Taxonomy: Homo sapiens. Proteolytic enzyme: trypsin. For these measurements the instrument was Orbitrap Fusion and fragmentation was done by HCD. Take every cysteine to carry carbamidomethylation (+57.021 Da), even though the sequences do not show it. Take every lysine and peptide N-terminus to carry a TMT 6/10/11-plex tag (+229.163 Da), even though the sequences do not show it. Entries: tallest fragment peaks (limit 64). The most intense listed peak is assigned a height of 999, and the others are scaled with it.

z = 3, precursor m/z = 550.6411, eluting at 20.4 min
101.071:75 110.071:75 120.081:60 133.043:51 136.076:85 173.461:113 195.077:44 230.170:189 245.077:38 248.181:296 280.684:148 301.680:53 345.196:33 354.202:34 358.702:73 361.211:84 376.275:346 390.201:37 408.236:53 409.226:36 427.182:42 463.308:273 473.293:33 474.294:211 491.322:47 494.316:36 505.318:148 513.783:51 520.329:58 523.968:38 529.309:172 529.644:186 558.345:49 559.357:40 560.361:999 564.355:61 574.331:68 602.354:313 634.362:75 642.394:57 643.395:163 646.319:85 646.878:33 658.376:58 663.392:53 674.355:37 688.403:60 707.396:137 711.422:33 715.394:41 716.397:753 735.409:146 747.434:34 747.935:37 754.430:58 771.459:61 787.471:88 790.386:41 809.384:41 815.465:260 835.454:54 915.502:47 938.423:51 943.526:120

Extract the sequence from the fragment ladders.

The 3+ precursor ion, m/z 550.6411, has neutral mass 1648.901 Da.

y series, C-terminal residue first, counted from water plus a proton (19.018):
y1 376.275: +357.257 = K(+229.16)
y2 463.308: +87.033 = S
y3 560.361: +97.053 = P
y4 707.396: +147.035 = M(+15.99)
y5 835.454: +128.058 = Q
Interval from the last y ion to the full peptide (MH+): 814.45 = residues left unassigned

We read the b series from the N-terminus, starting from a proton (1.007):
b1 361.211: +360.204 = M with the terminal +229.16
b2 474.294: +113.083 = L/I
b3 602.354: +128.060 = Q
b4 716.397: +114.043 = N
b5 815.465: +99.068 = V
b6 943.526: +128.061 = Q

MLQNVQM[Oxidation]PSK matches; calculated mass 1648.905 Da. Caveat: nothing in these steps tells L from I.

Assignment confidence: 0.99
Peaks accounted for:
- y3, 560.361
- b4, 716.397
- y1, 376.275
- b3, 602.354
- y2, 463.308
- b5, 815.465
- b2, 474.294
- whole tag, 230.170
- precursor-CH4SO 3+ isotope, 529.644
- precursor-CH4SO 3+, 529.309
- y4-CH4SO, 643.395
- y3 2+, 280.684
- y4, 707.396
- b6, 943.526
- a5, 787.471
- b1, 361.211
- imm. Q, 101.071
- y5-CH4SO, 771.459
- a4, 688.403
- y5, 835.454
- y5-H2O 2+, 409.226
- y4 2+, 354.202
- y4-H2O 2+, 345.196